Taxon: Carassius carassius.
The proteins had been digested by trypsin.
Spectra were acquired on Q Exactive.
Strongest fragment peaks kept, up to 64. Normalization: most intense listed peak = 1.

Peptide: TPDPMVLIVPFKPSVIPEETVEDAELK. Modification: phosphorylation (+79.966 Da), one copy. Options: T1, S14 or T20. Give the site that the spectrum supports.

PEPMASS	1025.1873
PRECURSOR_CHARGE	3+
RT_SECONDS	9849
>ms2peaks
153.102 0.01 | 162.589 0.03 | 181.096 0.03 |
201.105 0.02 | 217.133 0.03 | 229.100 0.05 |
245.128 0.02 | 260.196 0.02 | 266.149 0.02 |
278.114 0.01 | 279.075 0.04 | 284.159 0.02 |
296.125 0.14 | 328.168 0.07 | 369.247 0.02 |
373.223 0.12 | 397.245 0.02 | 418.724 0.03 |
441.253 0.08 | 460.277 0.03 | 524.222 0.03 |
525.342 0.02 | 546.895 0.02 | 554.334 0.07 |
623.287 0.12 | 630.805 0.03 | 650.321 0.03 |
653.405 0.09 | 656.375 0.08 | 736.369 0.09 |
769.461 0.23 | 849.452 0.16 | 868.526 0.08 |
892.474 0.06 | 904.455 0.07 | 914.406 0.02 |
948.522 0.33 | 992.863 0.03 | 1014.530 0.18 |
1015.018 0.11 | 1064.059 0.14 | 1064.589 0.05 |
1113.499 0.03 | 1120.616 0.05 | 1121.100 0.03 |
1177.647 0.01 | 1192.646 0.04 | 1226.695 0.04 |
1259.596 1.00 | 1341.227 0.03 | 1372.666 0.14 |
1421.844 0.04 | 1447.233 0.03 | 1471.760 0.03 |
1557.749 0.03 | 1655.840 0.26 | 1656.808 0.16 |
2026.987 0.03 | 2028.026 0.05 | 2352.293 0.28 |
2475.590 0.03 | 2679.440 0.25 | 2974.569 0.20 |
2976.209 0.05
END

On the basis of y18++ at 1014.530, y19++ at 1064.059 and y15 at 1655.840, the site that fits is T1, not S14. The ions y18++ at 1014.530, y11 at 1259.596 and y15 at 1655.840 fit T1 and not T20. The modification resides on T1; written in full, T[+79.9663]PDPMVLIVPFKPSVIPEETVEDAELK.

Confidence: high
Peaks accounted for: 181.10 -> b2-H3PO4, 201.11 -> int. PM-CO, 217.13 -> int. PF-CO, 229.10 -> int. PM, 245.13 -> int. PF, 260.20 -> y2, 266.15 -> int. PSV-H2O, 279.08 -> b2, 284.16 -> int. PSV, 296.13 -> b3-H3PO4, 328.17 -> int. PMV, 373.22 -> int. PFK, 397.25 -> int. PSVI, 441.25 -> int. PMVL, 460.28 -> y4, 524.22 -> b5-H3PO4, 554.33 -> int. PMVLI, 623.29 -> b6-H3PO4, 653.41 -> int. PMVLIV, 656.38 -> int. PFKPSV, 736.37 -> y13++, 849.45 -> b8-H3PO4, 892.47 -> y16++, 904.46 -> y8, 948.52 -> b9-H3PO4, 1014.53 -> y18++, 1064.06 -> y19++, 1120.62 -> y20++, 1192.65 -> b11-H3PO4, 1226.70 -> y22++, 1259.60 -> y11, 1372.67 -> y12, 1471.76 -> y13, 1655.84 -> y15, 2028.03 -> y18